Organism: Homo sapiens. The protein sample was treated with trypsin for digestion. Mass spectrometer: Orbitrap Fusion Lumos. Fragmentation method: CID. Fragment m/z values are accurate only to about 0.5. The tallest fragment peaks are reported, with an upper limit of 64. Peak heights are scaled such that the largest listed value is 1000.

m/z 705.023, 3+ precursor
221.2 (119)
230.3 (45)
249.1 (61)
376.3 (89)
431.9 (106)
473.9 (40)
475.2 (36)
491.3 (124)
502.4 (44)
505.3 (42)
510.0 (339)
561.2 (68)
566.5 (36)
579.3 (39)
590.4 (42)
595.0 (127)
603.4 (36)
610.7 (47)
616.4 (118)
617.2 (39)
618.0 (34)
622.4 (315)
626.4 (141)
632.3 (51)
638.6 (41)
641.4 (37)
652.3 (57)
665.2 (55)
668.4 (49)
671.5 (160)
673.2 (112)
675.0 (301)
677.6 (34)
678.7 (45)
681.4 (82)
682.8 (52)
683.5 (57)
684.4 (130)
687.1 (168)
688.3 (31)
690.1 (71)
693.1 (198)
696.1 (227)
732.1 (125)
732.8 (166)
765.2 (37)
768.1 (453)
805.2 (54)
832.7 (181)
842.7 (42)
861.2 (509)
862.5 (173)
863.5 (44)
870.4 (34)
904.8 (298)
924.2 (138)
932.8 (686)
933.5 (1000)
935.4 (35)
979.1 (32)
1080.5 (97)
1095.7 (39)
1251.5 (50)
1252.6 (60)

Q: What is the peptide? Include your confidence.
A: TFGSGEADC(cam)GLRPLFEK(tmt)
P(correct): 99%

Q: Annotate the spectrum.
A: y1 at 376.3, y2 at 505.3, y3 at 652.3, y5 at 862.5, y5²⁺ at 431.9, y6²⁺ at 510.0, y7²⁺ at 566.5, y8²⁺ at 595.0, y10²⁺ at 732.8, y11²⁺ at 768.1, y12²⁺ at 832.7, y13²⁺ at 861.2, y14²⁺ at 904.8, y15²⁺ at 932.8, y15³⁺ at 622.4, y16³⁺ at 671.5, b2 at 249.1, b6 at 579.3, b8 at 765.2, b12 at 1251.5, b12²⁺ at 626.4, b15²⁺ at 805.2, y15-H2O²⁺ at 924.2, b6-H2O at 561.2, b7-H2O at 632.3, a2 at 221.2, b13²⁺ or y9²⁺ at 675.0, y5 M+1 at 863.5

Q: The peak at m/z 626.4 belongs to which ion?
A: The signal at m/z 626.4 is annotated b12²⁺: the first 12 residues (TFGSGEADCGLR), charge 2+.

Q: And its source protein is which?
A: Prothrombin (F2, P00734), residues 328 to 344.

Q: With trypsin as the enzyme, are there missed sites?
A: The peptide contains none.

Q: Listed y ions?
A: y1, y2, y3, y5, y6, y7, y8, y10, y11, y12, y13, y14, y15 and y16.